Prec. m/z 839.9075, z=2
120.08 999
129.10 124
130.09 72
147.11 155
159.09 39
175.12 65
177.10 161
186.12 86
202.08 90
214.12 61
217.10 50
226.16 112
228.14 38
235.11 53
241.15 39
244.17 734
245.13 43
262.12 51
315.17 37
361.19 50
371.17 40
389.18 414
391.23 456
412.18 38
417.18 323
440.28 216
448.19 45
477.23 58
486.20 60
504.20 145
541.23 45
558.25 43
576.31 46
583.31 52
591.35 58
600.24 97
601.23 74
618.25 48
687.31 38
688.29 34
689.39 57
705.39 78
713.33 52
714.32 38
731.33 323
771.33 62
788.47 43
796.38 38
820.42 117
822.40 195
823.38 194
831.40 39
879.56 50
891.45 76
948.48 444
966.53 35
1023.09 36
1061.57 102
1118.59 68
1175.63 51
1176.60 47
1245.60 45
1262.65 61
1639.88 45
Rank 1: (-17.03)-QTGFSNLGADNSIFPK (very high)
Modifications: cyclisation to pyroglutamate on the N-terminus; Mass error: +0.4 ppm; Explained intensity: 72%; Backbone bonds with an ion: 11 of 15; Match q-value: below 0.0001; Taxon: Mus musculus
Fragment annotation:
  120.08 immonium F
  244.17 y2
  391.23 y3
  948.48 y9
  389.18 a4
  731.33 b7
  417.18 b4
  147.11 y1
  504.20 b5
  129.10 y1-18
  820.42 y7
  226.16 y2-18
  1061.57 y10
  600.24 b6-18
  202.08 internal SN
  705.39 y6
  891.45 y8
  130.09 y1-17
  771.33 b8-17
  1262.65 y12
  486.20 b5-18
  591.35 y5
  235.11 internal FS
  713.33 b7-18
  217.10 internal FS-18
  618.25 b6
  1245.60 y12-17
  245.13 internal FP
  831.40 prec-17^2
  228.14 internal NL
  714.32 b7-17
  315.17 internal SNL

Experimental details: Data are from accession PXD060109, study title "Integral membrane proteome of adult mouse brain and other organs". The sample under study is from Mus musculus. Recorded for this sample: genotype: wild type; material: intestine; extract: integral membrane fraction (carbonate-extracted); time: adult. Protein cleavage by trypsin.